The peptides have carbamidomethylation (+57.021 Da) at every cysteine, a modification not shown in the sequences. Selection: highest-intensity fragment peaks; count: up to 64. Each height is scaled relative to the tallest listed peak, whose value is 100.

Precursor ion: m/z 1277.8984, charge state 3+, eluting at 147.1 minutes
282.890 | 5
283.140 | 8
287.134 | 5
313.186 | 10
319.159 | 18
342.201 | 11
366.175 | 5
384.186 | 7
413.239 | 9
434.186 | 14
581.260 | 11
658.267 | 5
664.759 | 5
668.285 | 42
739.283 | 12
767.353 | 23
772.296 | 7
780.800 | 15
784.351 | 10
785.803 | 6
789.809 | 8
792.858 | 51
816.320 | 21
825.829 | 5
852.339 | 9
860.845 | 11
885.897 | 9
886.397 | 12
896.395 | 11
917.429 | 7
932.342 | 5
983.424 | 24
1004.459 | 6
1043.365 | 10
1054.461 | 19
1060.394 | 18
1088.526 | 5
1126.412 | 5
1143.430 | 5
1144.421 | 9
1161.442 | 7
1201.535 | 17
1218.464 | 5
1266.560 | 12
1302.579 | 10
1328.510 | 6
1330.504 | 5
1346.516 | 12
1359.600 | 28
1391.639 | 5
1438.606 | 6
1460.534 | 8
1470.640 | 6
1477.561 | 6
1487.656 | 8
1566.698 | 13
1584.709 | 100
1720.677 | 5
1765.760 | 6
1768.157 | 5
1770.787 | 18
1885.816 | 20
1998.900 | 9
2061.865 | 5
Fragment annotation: y3 at 319.159, y4 at 434.186, y5 at 581.260, y6 at 668.285, y7 at 767.353, y8 at 896.395, y9 at 983.424, y10 at 1054.461, y11 at 1201.535, y12 at 1302.579, y13 at 1359.600, y14 at 1487.656, y15 at 1584.709, y15 2+ at 792.858, y16 at 1770.787, y16 2+ at 885.897, y17 at 1885.816, y18 at 1998.900, b3 at 313.186, b6 at 658.267, b8 at 932.342, b9 at 1060.394, b10 at 1161.442, b11 at 1218.464, b12 at 1346.516, b13 at 1477.561, b16 at 1720.677, b19 at 2061.865, y14-NH3 at 1470.640, y15-H2O at 1566.698, y15-NH3 2+ at 784.351, b9-NH3 at 1043.365, b10-H2O at 1143.430, b10-NH3 at 1144.421, b12-H2O at 1328.510, b13-NH3 at 1460.534, int PQG at 283.140, int QTG at 287.134, int LLD at 342.201, int PQGT at 384.186, int ALLD at 413.239, y16 2+ isotope at 886.397
Sequence: QAIDDDCNQTGQMTAALLDWPQGTFASEVSFDGDK, very strong
Mods: only the fixed ones | Molecular formula: C162H243N43O61S2 | Theoretical neutral mass: 3830.6676 Da | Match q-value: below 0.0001 | Protein match: Electron transfer flavoprotein subunit beta (ETFB, A0A671Y1S7) | Species: Sparus aurata

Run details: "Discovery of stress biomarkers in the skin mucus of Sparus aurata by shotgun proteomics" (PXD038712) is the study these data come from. The sample was obtained from Sparus aurata. For digestion, trypsin was used. Analysis was carried out on Q Exactive.